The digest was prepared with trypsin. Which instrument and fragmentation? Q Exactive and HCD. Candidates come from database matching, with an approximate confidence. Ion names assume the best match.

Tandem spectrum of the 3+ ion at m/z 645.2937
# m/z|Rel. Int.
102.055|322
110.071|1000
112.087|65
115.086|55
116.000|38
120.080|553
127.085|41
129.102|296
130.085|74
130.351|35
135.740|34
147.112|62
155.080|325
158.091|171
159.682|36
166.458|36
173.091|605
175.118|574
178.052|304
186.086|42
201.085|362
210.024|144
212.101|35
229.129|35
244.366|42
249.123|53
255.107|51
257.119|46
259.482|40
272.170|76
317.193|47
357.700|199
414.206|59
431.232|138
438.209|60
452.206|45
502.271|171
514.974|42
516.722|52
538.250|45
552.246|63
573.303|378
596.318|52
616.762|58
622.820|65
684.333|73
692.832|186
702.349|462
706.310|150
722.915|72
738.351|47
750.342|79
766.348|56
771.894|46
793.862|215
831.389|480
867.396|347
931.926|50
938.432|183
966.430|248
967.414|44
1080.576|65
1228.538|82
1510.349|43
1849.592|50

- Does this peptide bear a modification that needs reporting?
  No reportable modification.

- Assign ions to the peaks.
  y(1) +R 175.118; y(3) +AA 317.193; y(4) +N 431.232; y(5) +A 502.271; y(6) +A 573.303; y(7) +E 702.349; y(8) +E 831.389; y(12)^2 692.832; y(13)^2 +D 750.342; y(14)^2 +S 793.862; y(15)^2 +F 867.396; y(16)^2 +E 931.926; b(2) +AE 201.085; b(6) 706.310; b(8) +PY 966.430; b(9)^2 +H 552.246; b(10)^2 +E 616.762; y(1)-NH3 158.091; y(2)-NH3 229.129; y(4)-NH3 414.206; y(7)-H2O 684.333; a(2) 173.091; a(8) 938.432; internal AN 186.086; imm E 102.055; imm H 110.071; imm R-NH3 112.087; imm F 120.080

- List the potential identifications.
  AEFSDRPYHEEAANAAR
Reliability: very strong, 99%
Other possibilities: none close

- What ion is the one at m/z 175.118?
  The peak at m/z 175.118 is assigned to y(1), which represents the last residue (R), charge 1+.

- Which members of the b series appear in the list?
  b2, b6, b8, b9 and b10.

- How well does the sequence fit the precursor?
  The computed m/z is 645.2978; the error is therefore -6.3 ppm.

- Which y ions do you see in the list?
  y1, y3, y4, y5, y6, y7, y8, y12, y13, y14, y15 and y16.